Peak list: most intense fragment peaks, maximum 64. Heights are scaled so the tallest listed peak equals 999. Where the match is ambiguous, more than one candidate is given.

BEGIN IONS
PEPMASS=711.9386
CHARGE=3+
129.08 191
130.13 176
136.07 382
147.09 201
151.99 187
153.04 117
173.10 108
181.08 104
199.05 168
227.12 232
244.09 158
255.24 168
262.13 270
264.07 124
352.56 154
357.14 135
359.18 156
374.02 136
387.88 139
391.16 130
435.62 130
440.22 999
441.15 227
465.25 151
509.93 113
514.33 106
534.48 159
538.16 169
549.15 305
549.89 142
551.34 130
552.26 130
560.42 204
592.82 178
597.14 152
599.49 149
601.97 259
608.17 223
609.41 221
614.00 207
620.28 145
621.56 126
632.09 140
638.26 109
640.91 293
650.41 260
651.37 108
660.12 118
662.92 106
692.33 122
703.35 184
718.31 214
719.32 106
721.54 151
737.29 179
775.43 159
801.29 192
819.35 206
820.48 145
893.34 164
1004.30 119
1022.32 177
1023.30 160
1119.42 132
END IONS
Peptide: SRLT(+79.97)PTT(+79.97)PES(+79.97)SSTGTEDK (prob. 40%); SRLT(+79.97)PTT(+79.97)PESS(+79.97)STGTEDK (prob. 35%); SRLT(+79.97)PT(+79.97)TPES(+79.97)SSTGTEDK (prob. 5%); SRLT(+79.97)PTT(+79.97)PESSS(+79.97)TGTEDK (prob. 5%)
The peaks do not settle the modification site.
From protein: Sequestosome-1 (Sqstm1, Q64337)
Fragment ions (top candidate): y1 147.09 | y2 262.13 | y3 391.16 | y5 549.15 | y7 737.29 | b2 244.09 | b3 357.14 | b4 538.16 | y1-H2O 129.08 | y9-H3PO4 893.34 | y11-H3PO4 1119.42 | b2-NH3 227.12 | b4-H3PO4 440.22 | b6-H3PO4 638.26 | b6-H2O 718.31 | b7-H3PO4 819.35 | b11-H3PO4^2 or y6 650.41 | b4-H3PO4 iso1 441.15

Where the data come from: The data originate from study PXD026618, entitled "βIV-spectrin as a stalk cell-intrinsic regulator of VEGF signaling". The sample was prepared from Mus musculus. Cell lysates in-gel digested with trypsin or in-solution digested with sequential TiO2/Fe-NTA phosphopeptide enrichment (n=3 per group); nanoLC-ESI-MS/MS positive mode on Orbitrap Fusion Lumos; Mascot/Scaffold search, Progenesis label-free quantification. Experimental condition: material: endothelial cells; extract: phosphopeptide enrichment, TiO2. Instrument | Orbitrap Fusion Lumos. Low-resolution MS/MS; allow 0.5 m/z on fragment masses.